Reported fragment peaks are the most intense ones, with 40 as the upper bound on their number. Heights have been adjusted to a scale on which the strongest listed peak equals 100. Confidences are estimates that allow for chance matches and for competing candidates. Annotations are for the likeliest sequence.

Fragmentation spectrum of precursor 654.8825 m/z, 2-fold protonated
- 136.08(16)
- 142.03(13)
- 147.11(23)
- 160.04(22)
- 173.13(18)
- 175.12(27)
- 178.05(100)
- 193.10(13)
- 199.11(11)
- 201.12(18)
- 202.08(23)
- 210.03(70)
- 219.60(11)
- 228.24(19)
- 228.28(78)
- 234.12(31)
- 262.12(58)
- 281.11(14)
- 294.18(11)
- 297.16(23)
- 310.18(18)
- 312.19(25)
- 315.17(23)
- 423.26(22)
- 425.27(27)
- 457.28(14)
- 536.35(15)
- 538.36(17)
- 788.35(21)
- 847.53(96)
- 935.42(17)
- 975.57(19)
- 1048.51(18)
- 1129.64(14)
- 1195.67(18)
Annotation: [(147.11, "y1"), (310.18, "y2"), (423.26, "y3"), (536.35, "y4"), (847.53, "y7"), (1195.67, "y10"), (201.12, "b2"), (315.17, "b3"), (297.16, "b3-H2O"), (173.13, "a2"), (294.18, "PTL-H2O internal"), (312.19, "PTL internal"), (425.27, "PTLI internal"), (538.36, "PTLIL internal"), (136.08, "imm(Y)")]
ID: ISNFPTLILYK (very strong, 99%)
Elemental formula: C64H101N13O16
Calculated mass: 1307.7489 Da
Precursor mass error: +1.2 ppm
Cleavages seen: 8 of 10
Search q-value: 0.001
Observed mass: 1307.750 Da

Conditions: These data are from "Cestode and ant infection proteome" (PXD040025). The sample was obtained from Temnothorax nylanderi. The study asks how the cestode Anomotaenia brevis changes its ant intermediate host Temnothorax nylanderi, which lives longer and changes behaviour and colour when infected. Haemolymph proteomes of infected ants and uninfected ants were compared to find parasite-secreted proteins and shifts in host proteins. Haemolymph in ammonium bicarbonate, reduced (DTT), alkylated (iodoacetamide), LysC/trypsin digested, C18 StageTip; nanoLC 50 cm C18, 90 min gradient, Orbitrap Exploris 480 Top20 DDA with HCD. The protease here was trypsin. The spectra were recorded with HCD fragmentation.